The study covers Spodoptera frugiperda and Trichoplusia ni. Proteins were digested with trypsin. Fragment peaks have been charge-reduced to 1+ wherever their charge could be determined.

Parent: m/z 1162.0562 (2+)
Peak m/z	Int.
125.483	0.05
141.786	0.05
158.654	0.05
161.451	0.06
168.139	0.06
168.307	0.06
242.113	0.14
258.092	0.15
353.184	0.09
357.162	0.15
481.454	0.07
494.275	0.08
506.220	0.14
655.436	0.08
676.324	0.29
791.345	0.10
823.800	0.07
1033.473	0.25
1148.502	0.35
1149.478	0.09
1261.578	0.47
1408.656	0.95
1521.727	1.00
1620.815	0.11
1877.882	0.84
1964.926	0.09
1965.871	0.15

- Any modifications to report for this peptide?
  Yes, report carbamidomethylation on C7 and carbamidomethylation on C18.

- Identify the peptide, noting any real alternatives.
  ATSVSPC[Carbamidomethyl]VLFIDEIDAVC[Carbamidomethyl]GNR (0.99)

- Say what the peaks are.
  b3-H2O (242.113), int PC[Carbamidomethyl] (258.092), int PC[Carbamidomethyl]V (357.162), y4 (506.220), y6 (676.324), y7 (791.345), y9 (1033.473), y10 (1148.502), y11 (1261.578), y12 (1408.656), y13 (1521.727), y14 (1620.815), y16 (1877.882), y17 (1964.926)

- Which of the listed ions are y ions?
  y4, y6, y7, y9, y10, y11, y12, y13, y14, y16 and y17.

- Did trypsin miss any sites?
  Count: 0.